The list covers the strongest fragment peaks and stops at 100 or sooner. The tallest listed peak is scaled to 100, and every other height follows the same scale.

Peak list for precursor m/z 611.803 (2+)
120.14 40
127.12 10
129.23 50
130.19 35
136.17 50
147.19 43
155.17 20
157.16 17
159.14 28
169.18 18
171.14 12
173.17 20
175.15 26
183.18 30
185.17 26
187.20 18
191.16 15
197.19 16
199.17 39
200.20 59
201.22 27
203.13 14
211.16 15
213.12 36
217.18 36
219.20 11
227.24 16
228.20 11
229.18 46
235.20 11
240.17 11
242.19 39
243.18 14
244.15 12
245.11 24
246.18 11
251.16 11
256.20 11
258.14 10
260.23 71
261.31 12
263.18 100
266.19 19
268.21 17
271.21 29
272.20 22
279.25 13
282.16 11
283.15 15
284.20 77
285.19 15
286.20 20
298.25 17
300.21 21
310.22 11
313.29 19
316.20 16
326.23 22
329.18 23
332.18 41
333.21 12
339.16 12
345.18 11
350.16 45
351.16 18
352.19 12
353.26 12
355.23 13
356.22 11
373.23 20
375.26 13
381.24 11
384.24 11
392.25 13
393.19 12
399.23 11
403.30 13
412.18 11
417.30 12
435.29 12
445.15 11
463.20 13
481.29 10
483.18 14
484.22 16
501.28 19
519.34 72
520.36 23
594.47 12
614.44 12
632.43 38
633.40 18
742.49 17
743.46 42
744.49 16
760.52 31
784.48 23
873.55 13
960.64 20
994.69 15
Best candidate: M(ox)DSIQIGSDLK (confident)
Mods: oxidation on M1 | Bonds covered: 8 of 10 | From protein: Lysosomal aspartic protease (409341, A0A7M7R743) | Residues: 249-259 | Species: Apis mellifera | Observed mass: 1221.591 Da
Matched peaks: a1 at 120.14, y1-H2O at 129.23, y1 at 147.19, a2 at 235.20, y2-H2O at 242.19, b2-H2O at 245.11, y2 at 260.23, b2 at 263.18, b3-H2O at 332.18, b3 at 350.16, y3 at 375.26, a4 at 435.29, b4 at 463.20, y5-H2O at 501.28, y5 at 519.34, y5+i at 520.36, y6-H2O at 614.44, y6 at 632.43, y6+i at 633.40, y7-H2O at 742.49, y7-NH3 or b7-H2O at 743.46, y7 at 760.52, y8 at 873.55, y9 at 960.64

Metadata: Organism: Apis mellifera. Conditions of this sample: material: hemocytes; extract: cell-surface tryptic shaving peptides. The protease here was trypsin. The instrument in this experiment was Orbitrap Exploris 240; ions were fragmented by HCD. The fragment scans are low resolution (about ±0.5 m/z).